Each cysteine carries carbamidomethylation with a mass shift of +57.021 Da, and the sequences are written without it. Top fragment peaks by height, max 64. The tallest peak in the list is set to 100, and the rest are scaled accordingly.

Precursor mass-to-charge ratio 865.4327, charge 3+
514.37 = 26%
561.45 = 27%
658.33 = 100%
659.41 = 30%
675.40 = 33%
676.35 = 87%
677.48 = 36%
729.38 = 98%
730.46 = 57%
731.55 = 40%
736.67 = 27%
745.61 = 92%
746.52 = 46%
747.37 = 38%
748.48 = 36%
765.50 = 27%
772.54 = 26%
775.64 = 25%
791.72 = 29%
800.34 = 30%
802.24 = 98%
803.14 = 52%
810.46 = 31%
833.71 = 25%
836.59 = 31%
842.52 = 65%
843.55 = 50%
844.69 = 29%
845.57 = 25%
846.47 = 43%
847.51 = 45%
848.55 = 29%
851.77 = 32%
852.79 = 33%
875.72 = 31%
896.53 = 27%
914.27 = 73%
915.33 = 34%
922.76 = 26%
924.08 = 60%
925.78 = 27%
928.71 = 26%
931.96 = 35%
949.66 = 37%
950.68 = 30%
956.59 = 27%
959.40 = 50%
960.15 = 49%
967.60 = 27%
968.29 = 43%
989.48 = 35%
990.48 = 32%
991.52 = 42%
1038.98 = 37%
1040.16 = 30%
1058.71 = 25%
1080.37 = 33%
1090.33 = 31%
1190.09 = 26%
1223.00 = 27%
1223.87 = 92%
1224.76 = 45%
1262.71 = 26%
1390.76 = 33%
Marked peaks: 561.45 -> y5; 675.40 -> y6 +N; 514.37 -> b5; 1390.76 -> b13; 745.61 -> b14^2 +V; 802.24 -> b15^2 +L; 875.72 -> b16^2 +M[+15.9949]; 896.53 -> b9-18; 736.67 -> b14-18^2
Putative peptide: LDIATGETIEFAEVLM[+15.9949]VANGEEVK 90%
PTMs: oxidation on M16; Chemical formula: C113H184N26O41S; Theoretical neutral mass: 2593.2833 Da; Mass error: -2.7 ppm; Cleavages seen: 7 of 23; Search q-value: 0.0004; Observed mass: 2593.276 Da

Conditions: The protease here was trypsin. Instrument used: LTQ Orbitrap Velos. The fragment scans are low resolution (about ±0.5 m/z).